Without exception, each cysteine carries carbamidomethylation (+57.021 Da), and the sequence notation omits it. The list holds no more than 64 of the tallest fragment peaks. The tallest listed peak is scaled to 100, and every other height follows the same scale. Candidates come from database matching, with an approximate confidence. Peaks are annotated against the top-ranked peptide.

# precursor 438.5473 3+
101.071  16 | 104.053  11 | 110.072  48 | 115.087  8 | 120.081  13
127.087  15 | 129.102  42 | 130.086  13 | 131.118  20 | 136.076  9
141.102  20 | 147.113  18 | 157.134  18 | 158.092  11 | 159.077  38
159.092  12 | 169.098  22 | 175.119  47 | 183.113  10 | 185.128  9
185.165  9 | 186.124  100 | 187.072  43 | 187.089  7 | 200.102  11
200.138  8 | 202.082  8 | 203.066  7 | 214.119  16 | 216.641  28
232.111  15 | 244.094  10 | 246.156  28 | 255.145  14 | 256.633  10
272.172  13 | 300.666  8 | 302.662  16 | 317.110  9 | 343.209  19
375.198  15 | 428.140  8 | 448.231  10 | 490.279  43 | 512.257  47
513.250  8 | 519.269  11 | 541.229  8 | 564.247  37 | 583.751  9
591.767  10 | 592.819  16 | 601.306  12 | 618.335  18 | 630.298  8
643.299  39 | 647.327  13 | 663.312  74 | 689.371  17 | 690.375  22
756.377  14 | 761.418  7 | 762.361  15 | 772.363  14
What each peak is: 101.07 Q immonium; 104.05 M immonium; 110.07 H immonium; 158.09 y1-NH3; 175.12 y1; 246.16 y2; 256.63 y4++; 317.11 internal-DSN; 375.20 y3; 512.26 y4; 541.23 b5-NH3; 591.77 y10-H2O++; 643.30 y5; 756.38 y6
Proposed sequence: IQDSNLMHEAR
Estimated probability: 99%
Formula: C53H88N18O19S
Matched intensity: 25%
Cleavages seen: 6 of 10
Protein match: Vacuolar proton pump subunit E (EmuJ_001118800, A0A068YF61)
Protein positions: 70-80
Species: Echinococcus multilocularis

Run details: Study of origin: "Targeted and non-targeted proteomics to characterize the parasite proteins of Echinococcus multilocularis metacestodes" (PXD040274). Biological source: Echinococcus multilocularis. The protein sample was treated with trypsin for digestion. Fragmentation mode: HCD.